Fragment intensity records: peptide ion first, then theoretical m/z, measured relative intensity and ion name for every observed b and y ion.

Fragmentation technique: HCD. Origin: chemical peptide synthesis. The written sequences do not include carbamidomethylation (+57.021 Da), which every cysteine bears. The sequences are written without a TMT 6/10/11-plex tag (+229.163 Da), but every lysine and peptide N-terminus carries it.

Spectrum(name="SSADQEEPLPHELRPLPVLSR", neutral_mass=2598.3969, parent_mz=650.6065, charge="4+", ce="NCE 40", ms2=[(175.1190,270,"y1"),(262.1510,60,"y2"),(317.2022,80,"b1"),(375.2350,30,"y3"),(404.2343,160,"b2"),(439.5981,90,"y11+++"),(471.9490,80,"y12+++"),(474.3035,10,"y4"),(475.2714,400,"b3"),(525.8428,170,"y9++"),(571.3562,120,"y5"),(590.2983,999,"b4"),(658.8935,130,"y11++"),(707.4199,729,"y12++"),(718.3569,470,"b5"),(763.9619,100,"y13++"),(781.4930,330,"y7"),(812.4883,659,"y14++"),(847.3995,300,"b6"),(877.0096,50,"y15++"),(941.5309,40,"y16++"),(976.4421,200,"b7"),(1050.6782,20,"y9")])

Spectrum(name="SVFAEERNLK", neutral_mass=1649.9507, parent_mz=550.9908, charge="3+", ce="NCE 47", ms2=[(317.2022,849,"b1"),(376.2757,999,"y1"),(380.2556,210,"y4++"),(416.2707,969,"b2"),(444.7769,270,"y5++"),(489.3598,340,"y2"),(509.2982,20,"y6++"),(524.7849,80,"b7++"),(544.8167,30,"y7++"),(563.3391,779,"b3"),(581.8063,40,"b8++"),(603.4027,310,"y3"),(618.3509,50,"y8++"),(634.3762,470,"b4"),(638.3484,10,"b9++"),(667.8851,40,"y9++"),(763.4188,260,"b5"),(888.5464,20,"y5"),(892.4614,100,"b6"),(1017.5891,20,"y6"),(1088.6261,20,"y7"),(1235.6946,10,"y8")])

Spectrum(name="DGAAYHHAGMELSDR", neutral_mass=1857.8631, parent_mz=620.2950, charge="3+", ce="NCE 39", ms2=[(175.1190,589,"y1"),(290.1459,30,"y2"),(345.1971,120,"b1"),(377.1779,40,"y3"),(402.2186,140,"b2"),(422.7112,30,"b6++"),(473.2557,639,"b3"),(490.2620,130,"y4"),(491.2406,40,"b7++"),(508.2349,30,"y9++"),(526.7592,20,"b8++"),(544.2928,999,"b4"),(555.2699,60,"b9++"),(619.3046,30,"y5"),(707.3562,529,"b5"),(750.3451,40,"y6"),(807.3665,240,"y7"),(844.4151,180,"b6"),(878.4036,340,"y8"),(981.4740,20,"b7"),(1015.4626,80,"y9"),(1109.5326,10,"b9"),(1152.5215,10,"y10")])

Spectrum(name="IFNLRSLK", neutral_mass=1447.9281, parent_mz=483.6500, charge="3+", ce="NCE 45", ms2=[(343.2543,999,"b1"),(366.7501,20,"y4++"),(376.2757,859,"y1"),(423.2921,50,"y5++"),(437.2790,130,"b5++"),(480.3136,30,"y6++"),(480.7950,40,"b6++"),(489.3598,350,"y2"),(490.3227,709,"b2"),(537.3371,30,"b7++"),(553.8478,110,"y7++"),(576.3918,869,"y3"),(604.3656,949,"b3"),(717.4497,240,"b4"),(1073.6669,20,"b7"),(1106.6884,40,"y7")])

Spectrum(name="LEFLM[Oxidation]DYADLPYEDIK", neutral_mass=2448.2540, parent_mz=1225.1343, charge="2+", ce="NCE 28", ms2=[(343.2543,166,"b1"),(376.2757,416,"y1"),(472.2969,250,"b2"),(489.3598,999,"y2"),(604.3867,208,"y3"),(619.3653,208,"b3"),(732.4493,291,"b4"),(733.4293,125,"y4"),(879.4847,125,"b5"),(993.5454,708,"y6"),(994.5117,541,"b6"),(1106.6295,624,"y7"),(1157.5751,125,"b7"),(1221.6565,166,"y8"),(1228.6122,125,"b8"),(1292.6936,83,"y9"),(1343.6390,375,"b9"),(1455.7568,208,"y10"),(1456.7231,250,"b10")])

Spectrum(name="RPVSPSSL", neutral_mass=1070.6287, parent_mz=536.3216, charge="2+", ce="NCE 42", ms2=[(132.1019,679,"y1"),(219.1339,999,"y2"),(306.1660,60,"y3"),(383.7423,360,"b5++"),(386.2713,799,"b1"),(427.2583,280,"b6++"),(470.7743,450,"b7++"),(589.3192,90,"y6"),(686.3719,869,"y7"),(766.4773,110,"b5"),(853.5093,100,"b6"),(940.5413,60,"b7")])

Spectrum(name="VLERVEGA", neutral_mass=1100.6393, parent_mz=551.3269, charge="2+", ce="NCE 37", ms2=[(147.0764,390,"y2"),(276.1190,80,"y3"),(329.2386,549,"b1"),(364.2368,739,"b4++"),(375.1874,30,"y4"),(413.7710,100,"b5++"),(442.3227,529,"b2"),(478.2923,999,"b6++"),(506.8031,170,"b7++"),(531.2885,350,"y5"),(571.3653,490,"b3"),(660.3311,130,"y6"),(773.4152,539,"y7")])

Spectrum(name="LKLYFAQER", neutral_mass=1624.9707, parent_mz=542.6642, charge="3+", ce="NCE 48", ms2=[(175.1190,999,"y1"),(304.1616,100,"y2"),(343.2543,320,"b1"),(350.7597,470,"b2++"),(407.3018,629,"b3++"),(432.2201,90,"y3"),(488.8334,749,"b4++"),(503.2572,170,"y4"),(562.3676,260,"b5++"),(597.8862,60,"b6++"),(642.3691,50,"y8++"),(650.3256,150,"y5"),(700.5121,60,"b2"),(813.3890,130,"y6"),(813.5963,30,"b3"),(926.4730,90,"y7"),(976.6595,30,"b4")])

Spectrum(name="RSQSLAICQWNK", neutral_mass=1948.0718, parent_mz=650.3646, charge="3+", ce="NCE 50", ms2=[(193.6393,106,"b1++"),(237.1553,96,"b2++"),(301.1846,149,"b3++"),(344.7006,776,"b4++"),(376.2757,999,"y1"),(386.2713,276,"b1"),(401.2426,584,"b5++"),(436.7612,478,"b6++"),(473.3033,500,"b2"),(490.3187,797,"y2"),(493.3032,74,"b7++"),(601.3619,191,"b3"),(676.3979,266,"y3"),(688.3940,436,"b4"),(801.4780,531,"b5"),(804.4565,32,"y4"),(872.5151,457,"b6"),(964.4872,21,"y5"),(985.5992,64,"b7"),(1145.6299,32,"b8")])

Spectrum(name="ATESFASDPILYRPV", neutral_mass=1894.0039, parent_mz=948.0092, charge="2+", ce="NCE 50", ms2=[(215.1390,999,"y2"),(301.2073,959,"b1"),(371.2401,100,"y3"),(402.2550,480,"b2"),(531.2976,779,"b3"),(534.3035,70,"y4"),(618.3297,809,"b4"),(747.3854,120,"y13++"),(765.3980,400,"b5"),(836.4351,100,"b6"),(857.5244,340,"y7"),(923.4672,40,"b7"),(1038.4941,260,"b8")])

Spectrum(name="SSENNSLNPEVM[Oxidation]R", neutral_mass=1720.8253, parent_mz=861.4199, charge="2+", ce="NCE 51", ms2=[(175.1190,999,"y1"),(317.2022,539,"b1"),(381.1850,60,"y6++"),(404.2343,370,"b2"),(533.2769,589,"b3"),(647.3198,729,"y5"),(761.3610,709,"y6"),(848.3947,500,"b6"),(961.4788,70,"y8"),(1075.5217,110,"y9")])